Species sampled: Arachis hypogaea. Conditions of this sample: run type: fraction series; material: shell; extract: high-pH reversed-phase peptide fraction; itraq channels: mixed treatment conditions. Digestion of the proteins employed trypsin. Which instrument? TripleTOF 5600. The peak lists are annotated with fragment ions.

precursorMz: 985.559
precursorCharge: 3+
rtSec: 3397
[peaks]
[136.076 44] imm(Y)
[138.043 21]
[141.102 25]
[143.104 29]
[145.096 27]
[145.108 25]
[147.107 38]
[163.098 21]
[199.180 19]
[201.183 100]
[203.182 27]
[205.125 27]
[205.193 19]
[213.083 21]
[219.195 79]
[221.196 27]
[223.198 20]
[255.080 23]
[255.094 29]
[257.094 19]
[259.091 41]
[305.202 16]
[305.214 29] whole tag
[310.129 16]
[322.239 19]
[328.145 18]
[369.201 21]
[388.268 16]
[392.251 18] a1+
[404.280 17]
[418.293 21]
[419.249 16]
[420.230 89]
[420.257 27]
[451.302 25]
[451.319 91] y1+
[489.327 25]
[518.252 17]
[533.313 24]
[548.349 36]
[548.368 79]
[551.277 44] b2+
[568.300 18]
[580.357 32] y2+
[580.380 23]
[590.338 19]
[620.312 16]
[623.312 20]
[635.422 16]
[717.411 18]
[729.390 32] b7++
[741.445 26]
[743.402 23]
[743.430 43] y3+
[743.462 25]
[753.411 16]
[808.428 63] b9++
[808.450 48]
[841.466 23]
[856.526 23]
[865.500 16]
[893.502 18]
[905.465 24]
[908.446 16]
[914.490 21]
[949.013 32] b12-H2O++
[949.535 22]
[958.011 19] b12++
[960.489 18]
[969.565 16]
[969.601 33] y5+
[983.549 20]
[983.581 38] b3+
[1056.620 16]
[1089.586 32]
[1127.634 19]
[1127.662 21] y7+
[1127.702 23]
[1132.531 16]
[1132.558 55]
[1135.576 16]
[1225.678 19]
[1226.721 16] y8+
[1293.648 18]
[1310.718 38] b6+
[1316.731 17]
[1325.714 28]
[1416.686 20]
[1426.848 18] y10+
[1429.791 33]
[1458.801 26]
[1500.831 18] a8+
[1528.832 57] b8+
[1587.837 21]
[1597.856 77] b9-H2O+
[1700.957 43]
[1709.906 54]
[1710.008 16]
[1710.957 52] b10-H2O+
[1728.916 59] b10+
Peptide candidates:
- [+304.2054]-DMK[+304.2054]PETFASLVSALLYEK[+304.2054]	firm
Formula: C114[13C]21H220N29[15N]3O38S; Calculated monoisotopic mass: 2953.6603 Da; Cleavages seen: 13 of 17; Precursor neutral mass: 2953.655 Da